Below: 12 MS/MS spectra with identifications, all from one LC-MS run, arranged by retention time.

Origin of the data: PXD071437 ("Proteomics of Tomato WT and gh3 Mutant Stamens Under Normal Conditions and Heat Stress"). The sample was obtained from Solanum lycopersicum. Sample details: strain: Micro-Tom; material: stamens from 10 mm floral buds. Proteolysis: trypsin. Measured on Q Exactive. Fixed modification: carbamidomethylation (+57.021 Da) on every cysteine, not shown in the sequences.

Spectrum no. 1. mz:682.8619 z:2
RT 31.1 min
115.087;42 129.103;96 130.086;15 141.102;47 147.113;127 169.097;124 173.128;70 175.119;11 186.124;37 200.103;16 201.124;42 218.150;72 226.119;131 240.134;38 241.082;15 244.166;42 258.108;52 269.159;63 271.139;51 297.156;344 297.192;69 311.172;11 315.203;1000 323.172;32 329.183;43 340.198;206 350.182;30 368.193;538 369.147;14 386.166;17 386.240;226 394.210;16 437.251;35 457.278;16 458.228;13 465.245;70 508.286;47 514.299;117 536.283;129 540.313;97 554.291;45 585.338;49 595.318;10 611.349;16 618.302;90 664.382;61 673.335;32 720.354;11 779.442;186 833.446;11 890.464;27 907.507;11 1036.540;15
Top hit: SIQEQPAAPAQPK
Probability correct: 0.99
Protein match: cysteine--tRNA ligase (A0A3Q7GDD1) | Residues the ladder does not order: S1-I2, P6-A7, P9-Q11
Ion assignments: y1 +K = 147.113, y2 +P = 244.166, y5 +PAQ = 540.313, y6 +A = 611.349, y8 +PA = 779.442, y9 +Q = 907.507, y10 +E = 1036.540, b2 +SI = 201.124, b3 +Q = 329.183, b4 +E = 458.228, y1-H2O = 129.103, y1-NH3 = 130.086, y9-NH3 = 890.464, b3-H2O = 311.172, a2 = 173.128

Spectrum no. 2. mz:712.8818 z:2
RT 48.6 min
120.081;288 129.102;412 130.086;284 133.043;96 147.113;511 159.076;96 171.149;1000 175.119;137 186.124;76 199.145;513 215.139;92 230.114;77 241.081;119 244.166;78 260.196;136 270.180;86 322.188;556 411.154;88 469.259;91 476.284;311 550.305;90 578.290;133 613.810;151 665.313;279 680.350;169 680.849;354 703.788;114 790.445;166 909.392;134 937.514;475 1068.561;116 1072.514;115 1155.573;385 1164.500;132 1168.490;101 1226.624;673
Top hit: VVASMFNTVSNKK
Probability correct: 0.99
Protein match: UDP-glucose 6-dehydrogenase (LOC101263958, A0A3Q7F9B8) | Residues the ladder does not order: N7-V9, S10-K12
Ion assignments: y1 +K = 147.113, y4 +SNK = 476.284, y7 +NTV = 790.445, y8 +F = 937.514, y8^2 = 469.259, y9 +M = 1068.561, y10 +S = 1155.573, y10^2 = 578.290, y11 +A = 1226.624, y11^2 = 613.810, b2 +VV = 199.145, b3 +A = 270.180, y1-H2O = 129.102, y1-NH3 = 130.086, a2 = 171.149, internal-AS = 159.076, imm. F = 120.081

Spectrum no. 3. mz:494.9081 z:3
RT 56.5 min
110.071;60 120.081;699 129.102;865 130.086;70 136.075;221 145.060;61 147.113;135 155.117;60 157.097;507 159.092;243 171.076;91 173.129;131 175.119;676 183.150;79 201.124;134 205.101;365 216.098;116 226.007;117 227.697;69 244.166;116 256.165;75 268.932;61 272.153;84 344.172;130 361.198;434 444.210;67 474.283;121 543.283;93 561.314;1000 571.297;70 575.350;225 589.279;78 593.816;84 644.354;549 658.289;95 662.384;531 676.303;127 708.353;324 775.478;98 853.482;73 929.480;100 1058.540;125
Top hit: TMKEEGVM(+15.99)SLWR
Probability correct: 0.99
Protein match: ADP/ATP translocase (LOC101243929, A0A3Q7EJC0) | Residues the ladder does not order: T1-G6
Ion assignments: y1 +R = 175.119, y2 +W = 361.198, y3 +L = 474.283, y4 +S = 561.314, y5 +M(+15.99) = 708.353, b6 = 676.303, y2-NH3 = 344.172, y4-H2O^2 = 272.153, y5-CH4SO = 644.354, y8-CH4SO = 929.480, b6-H2O = 658.289, a2 = 205.101, internal-KEEG = 444.210, imm. W = 159.092

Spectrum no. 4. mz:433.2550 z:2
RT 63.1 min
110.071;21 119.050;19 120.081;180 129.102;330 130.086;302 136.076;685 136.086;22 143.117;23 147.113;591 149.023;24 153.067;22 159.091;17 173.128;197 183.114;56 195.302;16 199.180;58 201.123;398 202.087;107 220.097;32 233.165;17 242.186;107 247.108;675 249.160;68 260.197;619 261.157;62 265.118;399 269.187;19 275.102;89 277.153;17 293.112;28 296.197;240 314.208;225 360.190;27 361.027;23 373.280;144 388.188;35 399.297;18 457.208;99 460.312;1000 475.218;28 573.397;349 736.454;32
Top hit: EYISLLK
Probability correct: 0.95
Residues the ladder does not order: none
Ion assignments: y1 +K = 147.113, y2 +L = 260.197, y3 +L = 373.280, y4 +S = 460.312, y5 +I = 573.397, y6 +Y = 736.454, b2 +EY = 293.112, y1-H2O = 129.102, y1-NH3 = 130.086, y2-H2O = 242.186, b2-H2O = 275.102, b3-H2O = 388.188, b4-H2O = 475.218, a2 = 265.118, internal-IS-CO = 173.128, internal-IS-H2O = 183.114, internal-IS = 201.123, internal-YI-CO = 249.160, internal-YI = 277.153, internal-ISL-H2O = 296.197, internal-ISL = 314.208, imm. Y = 136.076

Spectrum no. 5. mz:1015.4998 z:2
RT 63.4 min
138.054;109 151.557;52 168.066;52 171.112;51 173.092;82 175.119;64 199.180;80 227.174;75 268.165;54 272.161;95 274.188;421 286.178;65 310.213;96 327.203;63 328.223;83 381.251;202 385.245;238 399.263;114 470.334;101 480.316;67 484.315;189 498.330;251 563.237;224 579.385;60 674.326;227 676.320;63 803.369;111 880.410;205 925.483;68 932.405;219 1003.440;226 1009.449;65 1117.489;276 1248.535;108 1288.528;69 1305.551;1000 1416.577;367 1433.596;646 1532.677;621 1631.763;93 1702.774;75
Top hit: ILTAVVQGMNAEEGNNDVR
Probability correct: 0.99
Protein match: Importin N-terminal domain-containing protein (LOC101263498, A0A3Q7FMV9) | Residues the ladder does not order: G14-D17
Ion assignments: y1 +R = 175.119, y2 +V = 274.188, y6 = 674.326, y7 +E = 803.369, y8 +E = 932.405, y9 +A = 1003.440, y10 +N = 1117.489, y11 +M = 1248.535, y12 +G = 1305.551, y13 +Q = 1433.596, y14 +V = 1532.677, y15 +V = 1631.763, y16 +A = 1702.774, b2 +IL = 227.174, b3 +T = 328.223, b4 +A = 399.263, b5 +V = 498.330, y12-NH3 = 1288.528, y13-NH3 = 1416.577, b3-H2O = 310.213, b4-H2O = 381.251, b5-H2O = 480.316, b6-H2O = 579.385, a2 = 199.180, a5 = 470.334, internal-AV = 171.112, internal-TA = 173.092, internal-LTA-H2O = 268.165, internal-TAV = 272.161, internal-LTA = 286.178, internal-VVQ = 327.203, internal-LTAV = 385.245

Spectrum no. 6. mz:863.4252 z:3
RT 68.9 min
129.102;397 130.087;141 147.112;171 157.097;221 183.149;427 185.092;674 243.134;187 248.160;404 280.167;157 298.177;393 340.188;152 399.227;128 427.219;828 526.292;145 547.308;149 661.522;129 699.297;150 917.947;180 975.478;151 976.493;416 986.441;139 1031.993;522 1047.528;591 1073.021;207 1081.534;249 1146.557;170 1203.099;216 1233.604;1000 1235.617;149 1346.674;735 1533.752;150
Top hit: SPLEVNDAETSVLGEAGKEDADITK
Probability correct: 0.90
Protein match: CPL domain-containing protein (A0A3Q7EFA5) | Residues the ladder does not order: S1-P2, N6-V12, G14-E15, G17-D20, A21-I23
Ion assignments: y1 +K = 147.112, y2 +T = 248.160, y5 +ADI = 547.308, y9 = 976.493, y10 +A = 1047.528, y12 +GE = 1233.604, y13 +L = 1346.674, y20^2 = 1031.993, y21^2 +V = 1081.534, b2 +SP = 185.092, b3 +L = 298.177, b4 +E = 427.219, b5 +V = 526.292, y1-H2O = 129.102, y1-NH3 = 130.087, y21-NH3^2 = 1073.021, b3-H2O = 280.167, a2 = 157.097, internal-LE = 243.134, internal-PLE = 340.188

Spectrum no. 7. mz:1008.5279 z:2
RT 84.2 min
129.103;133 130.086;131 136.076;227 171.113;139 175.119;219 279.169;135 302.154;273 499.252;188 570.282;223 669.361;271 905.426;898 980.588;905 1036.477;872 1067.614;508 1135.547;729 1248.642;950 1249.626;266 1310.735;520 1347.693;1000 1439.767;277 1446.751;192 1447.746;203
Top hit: VAAAADAVVLVMGSDQTIER
Probability correct: 0.90
Residues the ladder does not order: V1-A2, A3-D6, G13-E19
Ion assignments: y1 +R = 175.119, y8 = 905.426, y9 +M = 1036.477, y10 +V = 1135.547, y11 +L = 1248.642, y12 +V = 1347.693, y13 +V = 1446.751, b2 +VA = 171.113, b6 = 499.252, b7 +A = 570.282, b8 +V = 669.361, b11 +VLV = 980.588, y13 M+1 = 1447.746

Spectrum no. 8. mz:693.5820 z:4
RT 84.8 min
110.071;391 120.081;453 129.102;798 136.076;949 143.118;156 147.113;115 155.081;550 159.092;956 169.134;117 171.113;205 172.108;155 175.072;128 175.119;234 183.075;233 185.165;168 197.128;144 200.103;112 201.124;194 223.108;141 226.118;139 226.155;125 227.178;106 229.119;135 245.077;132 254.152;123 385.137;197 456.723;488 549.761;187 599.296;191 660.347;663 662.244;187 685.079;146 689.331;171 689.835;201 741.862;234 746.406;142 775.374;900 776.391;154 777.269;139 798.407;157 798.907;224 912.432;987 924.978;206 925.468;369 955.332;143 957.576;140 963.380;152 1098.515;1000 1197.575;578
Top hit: QADSYDDKGPVIDAVVWHDGELWR
Probability correct: 0.90
Protein match: Peptidase S8/S53 domain-containing protein (A0A3Q7FHC0) | Residues the ladder does not order: Q1-A2, D3-K8, G9-V11, D13-V15, G20-W23
Ion assignments: y1 +R = 175.119, y5 = 660.347, y6 +D = 775.374, y7 +H = 912.432, y7^2 = 456.723, y8 +W = 1098.515, y8^2 = 549.761, y9 +V = 1197.575, y9^2 = 599.296, y12^2 +DAV = 741.862, y13^2 +I = 798.407, y16^2 +GPV = 924.978, b2 +QA = 200.103, b2-NH3 = 183.075, b4-NH3 = 385.137, b6-H2O = 662.244, b7-H2O = 777.269, b9-NH3 = 963.380, a2 = 172.108, parent-NH3^4 = 689.331, internal-AV-CO = 143.118, internal-GP = 155.081, internal-PV-CO = 169.134, internal-AV = 171.113, internal-PV = 197.128, internal-ID-CO = 201.124, internal-ID = 229.119, internal-GPV = 254.152, imm. H = 110.071, imm. Y = 136.076, imm. W = 159.092, y13^2 M+1 = 798.907

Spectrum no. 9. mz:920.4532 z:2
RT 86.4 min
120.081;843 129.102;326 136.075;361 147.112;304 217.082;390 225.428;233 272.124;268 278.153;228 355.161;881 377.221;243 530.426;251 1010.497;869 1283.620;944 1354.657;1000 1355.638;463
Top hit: GVDTIACISVNDAFVMK
Probability correct: 0.90
Protein match: Glutaredoxin-dependent peroxiredoxin (LOC104644379, A0A3Q7ILP6) | Residues the ladder does not order: G1-D3, T4-I5, C7-I8, S9-F14
Ion assignments: y1 +K = 147.112, y2 +M = 278.153, y3 +V = 377.221, y9 = 1010.497, y11 +CI = 1283.620, y12 +A = 1354.657, b3 +GVD = 272.124, b4-H2O = 355.161, a2 = 129.102, internal-DT = 217.082, imm. F = 120.081

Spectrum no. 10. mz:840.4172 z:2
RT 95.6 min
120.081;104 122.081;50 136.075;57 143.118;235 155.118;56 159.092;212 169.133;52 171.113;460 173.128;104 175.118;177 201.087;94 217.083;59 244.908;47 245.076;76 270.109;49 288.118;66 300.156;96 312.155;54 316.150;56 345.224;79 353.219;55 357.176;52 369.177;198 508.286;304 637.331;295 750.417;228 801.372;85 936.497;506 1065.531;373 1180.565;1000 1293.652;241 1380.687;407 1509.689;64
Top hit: VAESIDEWIEYGLR
Probability correct: 0.99
Protein match: Cyclin N-terminal domain-containing protein (A0A3Q7FWS2) | Residues the ladder does not order: V1-A2, G12-L13
Ion assignments: y1 +R = 175.118, y3 +GL = 345.224, y4 +Y = 508.286, y5 +E = 637.331, y6 +I = 750.417, y7 +W = 936.497, y8 +E = 1065.531, y9 +D = 1180.565, y10 +I = 1293.652, y11 +S = 1380.687, b2 +VA = 171.113, b3 +E = 300.156, b4-H2O = 369.177, a2 = 143.118, internal-AE = 201.087, internal-ES = 217.083, internal-DE = 245.076, internal-AES-H2O = 270.109, internal-AES = 288.118, internal-SID = 316.150, imm. Y = 136.075, imm. W = 159.092

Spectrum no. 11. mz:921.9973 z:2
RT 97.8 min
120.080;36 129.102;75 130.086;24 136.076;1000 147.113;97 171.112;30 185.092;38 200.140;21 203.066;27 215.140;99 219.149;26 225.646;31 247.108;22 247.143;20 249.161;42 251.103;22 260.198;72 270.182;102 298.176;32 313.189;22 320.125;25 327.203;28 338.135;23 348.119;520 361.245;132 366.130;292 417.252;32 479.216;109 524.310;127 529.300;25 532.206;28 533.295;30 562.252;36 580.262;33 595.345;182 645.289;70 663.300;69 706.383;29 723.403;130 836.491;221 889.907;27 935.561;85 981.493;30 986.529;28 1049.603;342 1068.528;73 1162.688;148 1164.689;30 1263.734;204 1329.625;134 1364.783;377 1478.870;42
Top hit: DSYITTLNVLQAYTLK
Probability correct: 0.99
Protein match: Phosphoenolpyruvate carboxylase (A0A3Q7IBX1) | Residues the ladder does not order: D1-S2
Ion assignments: y1 +K = 147.113, y2 +L = 260.198, y3 +T = 361.245, y4 +Y = 524.310, y5 +A = 595.345, y6 +Q = 723.403, y7 +L = 836.491, y8 +V = 935.561, y9 +N = 1049.603, y10 +L = 1162.688, y11 +T = 1263.734, y12 +T = 1364.783, b2 +DS = 203.066, b3 +Y = 366.130, b4 +I = 479.216, b5 +T = 580.262, y1-H2O = 129.102, y1-NH3 = 130.086, y6-NH3 = 706.383, b3-H2O = 348.119, b5-H2O = 562.252, b6-H2O = 663.300, a3 = 338.135, internal-IT = 215.140, internal-SY = 251.103, internal-LQA = 313.189, internal-LNV = 327.203, imm. Y = 136.076
Apparently also in the isolation window: GIVFVGGFSYADVLDSAK (2+), giving b2 = 171.112, b3 = 270.182, b4 = 417.252, y5 = 533.295, y9 = 981.493, y10 = 1068.528

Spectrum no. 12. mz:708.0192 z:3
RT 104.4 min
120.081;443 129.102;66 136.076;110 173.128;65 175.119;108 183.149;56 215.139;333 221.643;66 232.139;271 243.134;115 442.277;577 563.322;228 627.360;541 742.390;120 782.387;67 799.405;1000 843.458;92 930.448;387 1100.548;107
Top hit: ELIGPAMYFGLMGDGQPIGR
Probability correct: 0.90
Residues the ladder does not order: E1-L2, I3-F9, G10-L11, G15-Q16, P17-I18
Ion assignments: y1 +R = 175.119, y2 +G = 232.139, y4 +PI = 442.277, y4^2 = 221.643, y6 +GQ = 627.360, y7 +D = 742.390, y8 +G = 799.405, y9 +M = 930.448, y11 +GL = 1100.548, b2 +EL = 243.134, y8-NH3 = 782.387, b6-H2O = 563.322, a2 = 215.139, imm. F = 120.081, imm. Y = 136.076